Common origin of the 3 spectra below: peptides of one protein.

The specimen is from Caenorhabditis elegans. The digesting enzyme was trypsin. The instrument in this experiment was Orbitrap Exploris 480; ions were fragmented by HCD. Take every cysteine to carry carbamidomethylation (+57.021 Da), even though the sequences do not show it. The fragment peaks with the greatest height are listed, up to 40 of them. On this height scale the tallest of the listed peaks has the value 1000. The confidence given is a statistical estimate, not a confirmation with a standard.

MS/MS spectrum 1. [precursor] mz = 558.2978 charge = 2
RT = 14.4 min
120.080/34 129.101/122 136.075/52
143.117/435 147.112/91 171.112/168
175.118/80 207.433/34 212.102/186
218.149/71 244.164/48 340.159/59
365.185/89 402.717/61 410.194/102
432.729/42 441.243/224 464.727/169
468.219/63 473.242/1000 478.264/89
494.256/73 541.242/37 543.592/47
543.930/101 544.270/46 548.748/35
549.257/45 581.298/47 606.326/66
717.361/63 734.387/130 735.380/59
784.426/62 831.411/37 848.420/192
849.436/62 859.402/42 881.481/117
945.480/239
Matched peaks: [(129.10, "y1-18"), (143.12, "a2"), (147.11, "y1"), (171.11, "b2"), (212.10, "PN internal"), (218.15, "y2"), (340.16, "PNQ internal"), (365.19, "y3"), (441.24, "y8-64^2+"), (464.73, "y8-17^2+"), (468.22, "PNQQ internal"), (473.24, "y8^2+"), (478.26, "y4"), (581.30, "PNQQI internal"), (606.33, "y5"), (717.36, "y6-17"), (734.39, "y6"), (784.43, "y7-64"), (831.41, "y7-17"), (848.42, "y7"), (881.48, "y8-64"), (945.48, "y8")]
Assignment: AVPNQQIM(ox)AK
Probability: 0.99

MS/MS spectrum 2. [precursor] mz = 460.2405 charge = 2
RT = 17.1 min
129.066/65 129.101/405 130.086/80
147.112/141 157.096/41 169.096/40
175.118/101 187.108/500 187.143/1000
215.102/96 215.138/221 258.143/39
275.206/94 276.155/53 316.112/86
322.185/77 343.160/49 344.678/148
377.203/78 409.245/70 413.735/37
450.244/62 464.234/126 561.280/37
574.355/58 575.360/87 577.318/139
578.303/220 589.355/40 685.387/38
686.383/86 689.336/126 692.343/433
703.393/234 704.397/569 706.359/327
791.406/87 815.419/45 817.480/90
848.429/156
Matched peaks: [(129.07, "b2"), (129.10, "y1-18"), (130.09, "y1-17"), (147.11, "y1"), (258.14, "y2-18"), (276.16, "y2"), (343.16, "b4"), (377.20, "y3"), (464.23, "y4"), (577.32, "y5"), (692.34, "y6"), (791.41, "y7"), (848.43, "y8")]
Assignment: AGVDISTEK
Probability: 0.99

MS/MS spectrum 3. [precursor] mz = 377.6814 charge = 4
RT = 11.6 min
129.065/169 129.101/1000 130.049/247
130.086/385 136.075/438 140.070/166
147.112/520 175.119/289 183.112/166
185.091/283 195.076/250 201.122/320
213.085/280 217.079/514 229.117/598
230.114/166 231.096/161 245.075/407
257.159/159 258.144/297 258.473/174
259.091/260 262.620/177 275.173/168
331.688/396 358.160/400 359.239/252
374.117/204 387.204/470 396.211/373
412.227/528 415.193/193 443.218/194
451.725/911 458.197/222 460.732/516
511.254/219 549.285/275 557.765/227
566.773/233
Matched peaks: [(129.10, "y1-18"), (130.09, "y1-17"), (147.11, "y1"), (201.12, "a2"), (213.09, "ET-18 internal"), (217.08, "DE-28 internal"), (229.12, "b2"), (231.10, "ET internal"), (245.08, "DE internal"), (257.16, "y2-18"), (258.14, "y2-17"), (259.09, "EE internal"), (275.17, "y2"), (331.69, "y5^2+"), (358.16, "b3"), (374.12, "DEE internal"), (387.20, "y6-18^2+"), (396.21, "y6^2+"), (412.23, "y3"), (451.73, "y7-18^2+"), (460.73, "y7^2+"), (511.25, "y8^2+"), (549.29, "y4"), (566.77, "y9-18^2+")]
Assignment: LDEETEELHHQK
Probability: 0.99

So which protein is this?
HTH cro/C1-type domain-containing protein (mbf-1, Q9XTV4).

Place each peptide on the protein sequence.
AGVDISTEK (41-49), LDEETEELHHQK (68-79), AVPNQQIMAK (121-130).

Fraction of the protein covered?
Sequence coverage: 31/156 residues, 20%.